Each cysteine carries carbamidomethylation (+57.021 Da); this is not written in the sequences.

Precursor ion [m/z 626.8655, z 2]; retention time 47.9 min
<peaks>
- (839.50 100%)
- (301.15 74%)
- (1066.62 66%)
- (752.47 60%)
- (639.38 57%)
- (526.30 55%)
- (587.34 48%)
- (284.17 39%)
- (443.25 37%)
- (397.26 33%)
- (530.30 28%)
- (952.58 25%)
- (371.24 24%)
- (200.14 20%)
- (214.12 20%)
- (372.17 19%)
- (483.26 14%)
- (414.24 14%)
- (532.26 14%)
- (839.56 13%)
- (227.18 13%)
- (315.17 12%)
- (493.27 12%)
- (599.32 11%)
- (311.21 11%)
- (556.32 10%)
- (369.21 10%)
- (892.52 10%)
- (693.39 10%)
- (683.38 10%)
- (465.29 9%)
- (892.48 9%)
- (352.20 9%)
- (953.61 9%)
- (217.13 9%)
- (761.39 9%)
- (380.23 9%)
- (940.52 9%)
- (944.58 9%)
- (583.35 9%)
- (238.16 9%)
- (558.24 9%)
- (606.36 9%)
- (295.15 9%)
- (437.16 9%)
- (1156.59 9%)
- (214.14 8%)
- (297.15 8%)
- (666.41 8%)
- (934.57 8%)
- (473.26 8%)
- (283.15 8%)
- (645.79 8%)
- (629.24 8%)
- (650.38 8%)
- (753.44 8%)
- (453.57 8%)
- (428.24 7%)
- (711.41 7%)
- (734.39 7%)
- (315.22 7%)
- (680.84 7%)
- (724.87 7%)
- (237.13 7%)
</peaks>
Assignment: SVNLSLLELHK (very strong)
Mass error: -1.8 ppm | Bonds covered: 9 of 10 | Measured neutral mass: 1251.716 Da
Marked peaks:
- 284.17: y2
- 397.26: y3
- 526.30: y4
- 639.38: y5
- 752.47: y6
- 839.50: y7
- 952.58: y8
- 1066.62: y9
- 583.35: y10^2+
- 301.15: b3
- 414.24: b4
- 380.23: y3-17
- 934.57: y8-18
- 483.26: b5-18
- 443.25: SLLE internal
- 493.27: LELH internal

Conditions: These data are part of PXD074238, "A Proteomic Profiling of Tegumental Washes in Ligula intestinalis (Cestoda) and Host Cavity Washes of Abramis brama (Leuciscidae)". Proteins were digested with trypsin. Acquisition instrument: timsTOF Pro.